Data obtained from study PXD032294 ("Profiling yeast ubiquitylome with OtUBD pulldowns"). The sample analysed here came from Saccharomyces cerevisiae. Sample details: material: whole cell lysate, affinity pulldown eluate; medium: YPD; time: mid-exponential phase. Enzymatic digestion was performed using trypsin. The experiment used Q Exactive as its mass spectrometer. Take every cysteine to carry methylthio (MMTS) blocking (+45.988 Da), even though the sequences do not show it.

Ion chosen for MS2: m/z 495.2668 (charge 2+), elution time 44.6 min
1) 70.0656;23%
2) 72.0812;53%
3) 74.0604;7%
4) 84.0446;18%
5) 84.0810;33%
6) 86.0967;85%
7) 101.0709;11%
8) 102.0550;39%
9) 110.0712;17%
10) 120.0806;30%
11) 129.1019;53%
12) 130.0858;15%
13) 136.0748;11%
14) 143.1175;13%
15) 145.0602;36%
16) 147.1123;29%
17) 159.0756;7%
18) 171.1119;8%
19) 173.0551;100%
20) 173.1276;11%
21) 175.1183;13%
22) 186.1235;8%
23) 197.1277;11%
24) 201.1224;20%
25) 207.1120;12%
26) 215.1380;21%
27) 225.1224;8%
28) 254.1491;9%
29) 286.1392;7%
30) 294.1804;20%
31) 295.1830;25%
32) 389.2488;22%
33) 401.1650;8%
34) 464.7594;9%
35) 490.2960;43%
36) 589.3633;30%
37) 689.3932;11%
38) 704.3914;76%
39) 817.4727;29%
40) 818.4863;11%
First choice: (+43.01)-EIDVTGGKK, 0.90
Monoisotopic mass: 988.5189 Da | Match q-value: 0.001 | Protein: Small ribosomal subunit protein eS7B (RPS7B, P48164) | Protein positions: 48-56 | Protein's organism: Saccharomyces cerevisiae | Neutral mass: 988.519 Da
Fragment ions:
y1: 147.1123
y4: 389.2488
y5: 490.2960
y6: 589.3633
y6++: 295.1830
y7: 704.3914
y8: 817.4727
b1: 173.0551
b2: 286.1392
b3: 401.1650
y1-H2O: 129.1019
y1-NH3: 130.0858
a1: 145.0602
int TG: 159.0756
int VT-CO: 173.1276
int GK: 186.1235
int VT: 201.1224
immonium V: 72.0812
immonium T: 74.0604
immonium E-H2O: 84.0446
immonium K-NH3: 84.0810
immonium L/I: 86.0967
immonium E: 102.0550